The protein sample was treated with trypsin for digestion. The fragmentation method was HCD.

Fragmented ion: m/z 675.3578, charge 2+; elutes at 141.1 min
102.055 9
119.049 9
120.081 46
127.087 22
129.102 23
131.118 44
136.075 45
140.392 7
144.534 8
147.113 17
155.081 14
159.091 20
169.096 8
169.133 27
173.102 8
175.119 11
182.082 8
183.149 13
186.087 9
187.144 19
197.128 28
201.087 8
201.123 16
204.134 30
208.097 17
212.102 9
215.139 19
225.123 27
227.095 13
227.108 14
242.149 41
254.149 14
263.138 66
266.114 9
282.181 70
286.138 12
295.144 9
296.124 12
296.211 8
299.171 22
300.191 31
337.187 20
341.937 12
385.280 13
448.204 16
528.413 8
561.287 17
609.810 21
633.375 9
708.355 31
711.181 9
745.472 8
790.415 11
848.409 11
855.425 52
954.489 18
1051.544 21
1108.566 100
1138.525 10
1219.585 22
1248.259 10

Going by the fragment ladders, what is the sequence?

The precursor, m/z 675.3578 with charge state 2+, has neutral mass 1348.701 Da.

Starting from water plus a proton (19.018), the y series reads from the C-terminus:
y1 147.113: +128.095 = K
y2 204.134: +57.021 = G
y4 448.204: +244.070 = a gap, perhaps D + E, or M(+15.99) + P
y5 561.287: +113.083 = L/I
y6 708.355: +147.068 = F
y7 855.425: +147.070 = F
y8 954.489: +99.064 = V
y9 1051.544: +97.055 = P
y10 1108.566: +57.022 = G
From the last y ion up to MH+: 241.14 = a gap, perhaps L/I + Q

b ladder, starting at 1.007 for a proton, read from the N-terminus:
b2 242.149: +241.142 = a gap, perhaps L/I + Q
b3 299.171: +57.022 = G

Combined: <241.142>GPVFFL<244.070>GK. These steps give only the mass of each gap. Mass does not tell L from I, so L stands for either.

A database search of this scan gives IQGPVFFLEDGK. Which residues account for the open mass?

241.142 Da is IQ, whose residues add up to 241.143.
244.070 Da is ED, whose residues add up to 244.070.
The peptide's calculated mass is 1348.703 Da.

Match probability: 0.99
Interpreted peaks: 147.113 y1 | 204.134 y2 | 448.204 y4 | 561.287 y5 | 708.355 y6 | 855.425 y7 | 954.489 y8 | 1051.544 y9 | 1108.566 y10 | 242.149 b2 | 299.171 b3 | 129.102 y1-H2O | 609.810 y11-H2O++ | 225.123 b2-NH3 | 254.149 int(GPV) | 102.055 Imm-E | 120.081 Imm-F